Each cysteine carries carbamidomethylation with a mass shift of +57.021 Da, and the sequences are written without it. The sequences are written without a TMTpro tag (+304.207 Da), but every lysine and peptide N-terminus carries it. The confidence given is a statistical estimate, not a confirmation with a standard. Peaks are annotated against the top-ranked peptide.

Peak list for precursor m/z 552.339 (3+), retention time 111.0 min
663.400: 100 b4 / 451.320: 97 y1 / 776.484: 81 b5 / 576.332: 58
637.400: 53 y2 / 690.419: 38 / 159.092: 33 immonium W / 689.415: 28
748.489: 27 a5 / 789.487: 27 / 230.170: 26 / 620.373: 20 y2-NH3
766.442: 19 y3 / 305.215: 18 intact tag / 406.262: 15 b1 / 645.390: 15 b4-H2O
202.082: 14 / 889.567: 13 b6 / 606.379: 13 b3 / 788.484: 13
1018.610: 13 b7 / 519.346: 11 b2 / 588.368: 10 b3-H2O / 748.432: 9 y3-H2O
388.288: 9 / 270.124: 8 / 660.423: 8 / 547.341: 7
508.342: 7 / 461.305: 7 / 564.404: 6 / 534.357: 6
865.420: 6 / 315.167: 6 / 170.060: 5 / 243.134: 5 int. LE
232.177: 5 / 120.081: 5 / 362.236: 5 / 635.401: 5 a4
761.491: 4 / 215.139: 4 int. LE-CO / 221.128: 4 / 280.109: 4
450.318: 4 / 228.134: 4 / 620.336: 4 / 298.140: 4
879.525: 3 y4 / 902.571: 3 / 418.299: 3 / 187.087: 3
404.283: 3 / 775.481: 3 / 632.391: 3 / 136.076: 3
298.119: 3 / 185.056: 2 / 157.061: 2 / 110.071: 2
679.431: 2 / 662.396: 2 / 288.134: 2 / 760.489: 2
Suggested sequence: TLSGLLEWK, very strong
Molecular formula: C65[13C]14H129N13[15N]4O20
Theoretical neutral mass: 1653.9951 Da
Explained intensity: 61%
Backbone bonds with an ion: 8 of 8
Source protein: Heterogeneous nuclear ribonucleoprotein L-like (Hnrnpll, Q921F4)
Residues: 545-553
Protein's organism: Mus musculus
Measured neutral mass: 1653.995 Da
Order not fixed by the main ion series: none

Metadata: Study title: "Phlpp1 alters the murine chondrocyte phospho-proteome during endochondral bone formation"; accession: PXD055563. Organism: Mus musculus. Sample conditions: material: chondrocytes; extract: total protein (unenriched); fraction: 07. The proteins had been digested by trypsin. Measured on Orbitrap Fusion Lumos.